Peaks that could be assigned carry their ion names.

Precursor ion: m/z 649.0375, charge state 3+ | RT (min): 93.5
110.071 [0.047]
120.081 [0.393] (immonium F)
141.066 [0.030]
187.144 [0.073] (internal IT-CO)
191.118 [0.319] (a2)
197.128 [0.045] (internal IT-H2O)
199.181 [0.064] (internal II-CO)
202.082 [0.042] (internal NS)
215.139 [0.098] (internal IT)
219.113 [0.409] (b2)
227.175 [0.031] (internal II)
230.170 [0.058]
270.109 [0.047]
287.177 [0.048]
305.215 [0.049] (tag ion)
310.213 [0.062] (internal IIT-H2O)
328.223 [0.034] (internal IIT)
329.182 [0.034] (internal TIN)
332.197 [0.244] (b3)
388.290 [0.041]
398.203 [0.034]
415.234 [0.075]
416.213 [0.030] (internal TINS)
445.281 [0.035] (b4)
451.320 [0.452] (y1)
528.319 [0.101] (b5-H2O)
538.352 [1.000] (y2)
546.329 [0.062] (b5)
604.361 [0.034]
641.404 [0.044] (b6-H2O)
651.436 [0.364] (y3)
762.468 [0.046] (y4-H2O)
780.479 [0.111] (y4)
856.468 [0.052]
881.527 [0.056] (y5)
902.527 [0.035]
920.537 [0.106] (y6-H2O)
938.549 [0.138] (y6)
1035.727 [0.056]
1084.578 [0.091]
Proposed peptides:
- AFIITINSFGTELSK[TMTpro]: 99%
Molecular formula: C84[13C]7H146N18[15N]2O26
Error: +0.7 ppm
Share of listed intensity explained: 87%
Protein: ATPase H+ transporting V0 subunit D1 (Atp6v0d1, F7FFW7)
Residues: 282-296
Protein's organism: Rattus norvegicus
Residues the ladder does not order: A1-F2, I6-F9

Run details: The analysed material came from Rattus norvegicus. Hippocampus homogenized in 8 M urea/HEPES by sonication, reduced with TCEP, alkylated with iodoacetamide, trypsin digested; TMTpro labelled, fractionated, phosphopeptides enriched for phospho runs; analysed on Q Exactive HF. The sample: material: hippocampus; time: young adult (8 weeks old at start); tmt mix: ethanol gavage and water gavage rats; fraction: 12. Proteins were proteolysed with trypsin. Spectrometer: Q Exactive HF.